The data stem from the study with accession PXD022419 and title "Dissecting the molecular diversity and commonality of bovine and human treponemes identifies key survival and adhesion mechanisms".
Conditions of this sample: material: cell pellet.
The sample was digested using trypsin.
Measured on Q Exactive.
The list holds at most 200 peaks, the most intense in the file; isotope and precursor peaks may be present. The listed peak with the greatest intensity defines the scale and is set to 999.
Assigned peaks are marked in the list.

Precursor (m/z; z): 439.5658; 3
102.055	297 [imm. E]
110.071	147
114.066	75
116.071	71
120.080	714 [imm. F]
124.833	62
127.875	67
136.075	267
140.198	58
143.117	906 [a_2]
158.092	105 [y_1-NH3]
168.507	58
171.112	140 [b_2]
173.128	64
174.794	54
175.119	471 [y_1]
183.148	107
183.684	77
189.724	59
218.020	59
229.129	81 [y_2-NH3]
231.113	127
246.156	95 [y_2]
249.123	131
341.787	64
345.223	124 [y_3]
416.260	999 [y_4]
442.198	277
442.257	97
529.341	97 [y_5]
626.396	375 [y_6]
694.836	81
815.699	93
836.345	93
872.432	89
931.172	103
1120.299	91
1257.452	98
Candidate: GLEFEDPIAVAR
Probability correct: 0.99
Formula: C59H93N15O19
Precursor error: -1.2 ppm
Intensity explained: 63%
Protein: 2',3'-cyclic-nucleotide 2'-phosphodiesterase/3'-nucleotidase (HMPREF9195_00555, A0AA87TFS9)
Residues: 227-238
Measured neutral mass: 1315.676 Da